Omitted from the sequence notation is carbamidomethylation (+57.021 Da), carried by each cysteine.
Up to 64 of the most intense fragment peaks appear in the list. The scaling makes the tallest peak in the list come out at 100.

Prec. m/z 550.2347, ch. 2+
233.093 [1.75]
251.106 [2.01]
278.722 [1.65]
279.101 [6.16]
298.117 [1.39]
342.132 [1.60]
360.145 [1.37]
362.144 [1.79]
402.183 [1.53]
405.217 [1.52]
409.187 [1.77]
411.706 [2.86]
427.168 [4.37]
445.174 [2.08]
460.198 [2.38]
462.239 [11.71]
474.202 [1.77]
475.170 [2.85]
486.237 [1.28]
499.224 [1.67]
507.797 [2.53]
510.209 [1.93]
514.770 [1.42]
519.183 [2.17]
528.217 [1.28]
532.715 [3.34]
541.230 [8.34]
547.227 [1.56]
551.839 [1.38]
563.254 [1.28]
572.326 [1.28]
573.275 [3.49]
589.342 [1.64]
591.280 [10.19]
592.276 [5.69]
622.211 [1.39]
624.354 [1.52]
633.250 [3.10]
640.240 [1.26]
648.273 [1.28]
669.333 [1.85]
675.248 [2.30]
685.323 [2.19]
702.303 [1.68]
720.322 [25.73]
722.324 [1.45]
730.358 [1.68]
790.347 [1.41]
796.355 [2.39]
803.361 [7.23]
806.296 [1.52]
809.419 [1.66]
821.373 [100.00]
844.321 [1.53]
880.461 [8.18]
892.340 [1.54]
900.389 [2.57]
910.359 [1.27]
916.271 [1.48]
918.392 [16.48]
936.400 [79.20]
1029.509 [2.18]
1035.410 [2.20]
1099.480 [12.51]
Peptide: YDTEEWEK [confident]
Modified residues: none | Elemental formula: C49H66N10O19 | Intensity explained: 73% | Cleavages seen: 5 of 7 | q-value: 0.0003 | From protein: Dynein light chain (AM587_10016995, W2KLH1) | Order not shown by the fragments: W6-K8
Ions assigned: a2 (251.11) | b2 (279.10) | int TEE-H2O (342.13) | int TEE (360.15) | y6-H2O++ (402.18) | int EEW (445.17) | y7-NH3++ (460.20) | y3 (462.24) | int DTEE (475.17) | p-H2O++ (541.23) | y4-H2O (573.28) | y4 (591.28) | y5-H2O (702.30) | y5 (720.32) | y6-H2O (803.36) | b6-H2O (806.30) | y6 (821.37) | y7-H2O (918.39) | y7 (936.40)

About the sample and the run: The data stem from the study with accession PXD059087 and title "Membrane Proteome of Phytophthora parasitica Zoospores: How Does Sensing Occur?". The sample derives from Phytophthora nicotianae. Digestion protease: trypsin. Recorded on timsTOF Pro.